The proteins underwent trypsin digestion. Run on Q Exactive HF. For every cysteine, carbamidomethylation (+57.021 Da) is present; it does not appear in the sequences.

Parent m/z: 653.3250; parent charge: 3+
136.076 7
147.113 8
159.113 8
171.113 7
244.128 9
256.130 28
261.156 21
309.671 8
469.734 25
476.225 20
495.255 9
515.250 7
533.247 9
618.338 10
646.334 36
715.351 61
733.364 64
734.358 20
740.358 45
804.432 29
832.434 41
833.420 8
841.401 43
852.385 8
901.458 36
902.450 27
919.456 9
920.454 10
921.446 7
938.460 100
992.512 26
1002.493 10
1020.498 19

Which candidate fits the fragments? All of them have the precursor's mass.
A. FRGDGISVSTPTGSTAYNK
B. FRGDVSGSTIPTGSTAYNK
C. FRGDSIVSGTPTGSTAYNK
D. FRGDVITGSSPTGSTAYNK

FRGDGISVSTPTGSTAYNK, candidate A. Counting the matched b and y ions gives 14 for A, 9 for B, 10 for C and 9 for D.

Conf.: very high
Assigned peaks: y1 +K (147.113), y2 +N (261.156), y4 +AY (495.255), y7 +GST (740.358), y8 +T (841.401), y9 +P (938.460), y9(2+) (469.734), b4 (476.225), b5 +G (533.247), b6 +I (646.334), b7 +S (733.364), b8 +V (832.434), b9 +S (919.456), b10 +T (1020.498), y2-NH3 (244.128), y9-H2O (920.454), b7-H2O (715.351), b9-H2O (901.458), b9-NH3 (902.450), b10-H2O (1002.493), a6 (618.338), a8 (804.432), a10 (992.512), int(GI) (171.113), int(PTG) (256.130), int(PTGSTA) (515.250), Imm-Y (136.076)